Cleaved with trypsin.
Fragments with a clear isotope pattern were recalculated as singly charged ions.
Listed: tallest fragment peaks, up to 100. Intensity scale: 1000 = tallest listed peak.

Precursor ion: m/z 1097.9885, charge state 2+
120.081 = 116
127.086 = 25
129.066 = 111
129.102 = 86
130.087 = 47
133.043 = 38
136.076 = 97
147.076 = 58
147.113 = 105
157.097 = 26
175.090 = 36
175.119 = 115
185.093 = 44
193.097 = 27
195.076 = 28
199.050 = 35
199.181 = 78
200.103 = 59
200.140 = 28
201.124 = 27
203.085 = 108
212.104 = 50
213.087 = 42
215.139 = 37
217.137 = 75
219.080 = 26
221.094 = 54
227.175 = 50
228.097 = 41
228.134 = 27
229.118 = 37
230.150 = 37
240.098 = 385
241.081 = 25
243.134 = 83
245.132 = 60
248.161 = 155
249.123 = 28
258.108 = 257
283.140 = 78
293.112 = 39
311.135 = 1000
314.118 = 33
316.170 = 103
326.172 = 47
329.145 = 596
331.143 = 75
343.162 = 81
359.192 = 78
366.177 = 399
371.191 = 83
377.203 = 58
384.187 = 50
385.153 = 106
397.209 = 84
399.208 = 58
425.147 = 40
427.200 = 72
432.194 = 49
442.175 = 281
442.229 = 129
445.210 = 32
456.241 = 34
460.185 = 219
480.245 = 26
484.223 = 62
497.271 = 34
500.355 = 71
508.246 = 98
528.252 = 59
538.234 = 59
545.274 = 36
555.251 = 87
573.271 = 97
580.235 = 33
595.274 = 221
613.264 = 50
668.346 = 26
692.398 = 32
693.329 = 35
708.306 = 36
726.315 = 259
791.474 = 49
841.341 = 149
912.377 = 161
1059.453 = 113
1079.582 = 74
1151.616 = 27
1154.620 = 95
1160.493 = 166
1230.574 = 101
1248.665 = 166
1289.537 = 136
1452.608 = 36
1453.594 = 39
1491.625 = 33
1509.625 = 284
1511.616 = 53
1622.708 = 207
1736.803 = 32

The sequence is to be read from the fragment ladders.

Precursor neutral mass is 2193.962 Da (m/z 1097.9885, charge state 2+).

y series, C-terminal end first, starting from the mass of water plus a proton (19.018):
y1 147.113: +128.095 = K
y2 248.161: +101.048 = T
y3 377.203: +129.042 = E
y4 508.246: +131.043 = M
y5 595.274: +87.028 = S
y6 726.315: +131.041 = M
y7 841.341: +115.026 = D
y8 912.377: +71.036 = A
y9 1059.453: +147.076 = F
y10 1160.493: +101.040 = T
y11 1289.537: +129.044 = E
y12 1452.608: +163.071 = Y
y13 1509.625: +57.017 = G
y14 1622.708: +113.083 = L/I
The whole peptide (MH+) lies 572.26 above the last y ion, matching residues left unassigned

b series | from N-terminus | start H+ (1.007):
b2 258.108: +257.101 = a gap consistent with A + W, or C(+57.02) + P, or E + Q
b3 329.145: +71.037 = A
b4 460.185: +131.040 = M
b5 573.271: +113.086 = L/I

What the steps support is [257.101 Da]AMLLGYETFADMSMETK; they leave the rest open. Any L could be I.

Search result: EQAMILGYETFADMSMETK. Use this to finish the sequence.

257.101 = EQ (calculated 257.101)
Calculated mass 2193.963 Da; observed 2193.962 Da.

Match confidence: 0.99
Ion assignments:
120.08,immonium F
129.10,y1-H2O
130.09,y1-NH3
136.08,immonium Y
147.11,y1
175.09,AM-CO internal
193.10,GY-CO internal
199.18,IL-CO internal
200.10,QA internal
203.09,AM internal
217.14,MI-CO internal
219.08,MS internal
221.09,GY internal
227.18,IL internal
230.15,y2-H2O
240.10,b2-H2O
241.08,b2-NH3
245.13,MI internal
248.16,y2
249.12,TF internal
258.11,b2
293.11,YE internal
311.14,b3-H2O
316.17,AMI internal
329.15,b3
331.14,QAM internal
359.19,y3-H2O
377.20,y3
432.19,a4
442.18,b4-H2O
460.19,b4
508.25,y4
545.27,a5
573.27,b5
595.27,y5
668.35,b6-H2O
708.31,y6-H2O
726.32,y6
841.34,y7
912.38,y8
1059.45,y9
1160.49,y10
1289.54,y11
1452.61,y12
1491.63,y13-H2O
1509.63,y13
1622.71,y14